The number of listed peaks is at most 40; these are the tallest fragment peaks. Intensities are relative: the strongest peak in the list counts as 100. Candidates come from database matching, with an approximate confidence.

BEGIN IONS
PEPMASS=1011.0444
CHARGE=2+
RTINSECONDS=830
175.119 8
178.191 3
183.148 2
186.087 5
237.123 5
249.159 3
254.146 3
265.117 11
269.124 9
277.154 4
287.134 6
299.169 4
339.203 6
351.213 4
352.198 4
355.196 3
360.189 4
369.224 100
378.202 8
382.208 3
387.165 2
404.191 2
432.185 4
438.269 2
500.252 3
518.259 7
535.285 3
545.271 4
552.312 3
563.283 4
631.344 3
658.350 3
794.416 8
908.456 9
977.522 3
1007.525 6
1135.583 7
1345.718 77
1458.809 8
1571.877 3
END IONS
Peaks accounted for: 175.119 -> y(1) | 369.224 -> y(3) | 794.416 -> y(7) | 908.456 -> y(8) | 1007.525 -> y(9) | 1135.583 -> y(10) | 1345.718 -> y(12) | 1458.809 -> y(13) | 1571.877 -> y(14) | 186.087 -> b(2) | 287.134 -> b(3) | 563.283 -> b(5) | 351.213 -> y(3)-H2O | 352.198 -> y(3)-NH3 | 269.124 -> b(3)-H2O | 432.185 -> b(4)-H2O | 545.271 -> b(5)-H2O | 658.350 -> b(6)-H2O | 535.285 -> a(5) | 237.123 -> internal-TY-CO | 249.159 -> internal-YI-CO | 265.117 -> internal-TY | 277.154 -> internal-YI | 339.203 -> internal-PIQ | 360.189 -> internal-TYI-H2O | 378.202 -> internal-TYI | 438.269 -> internal-PIQV | 552.312 -> internal-PIQVN
Candidates: {"GQTYILPIQVNPVNDPPR": "99%"}
Modifications: none; Formula: C91H145N25O27; Monoisotopic mass: 2020.0742 Da; Share of listed intensity explained: 89%; Bond coverage: 11 of 17; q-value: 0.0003

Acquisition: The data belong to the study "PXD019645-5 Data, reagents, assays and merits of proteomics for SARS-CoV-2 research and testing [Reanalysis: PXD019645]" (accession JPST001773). Peptides were generated by digestion with trypsin. Instrument: Orbitrap Fusion Lumos.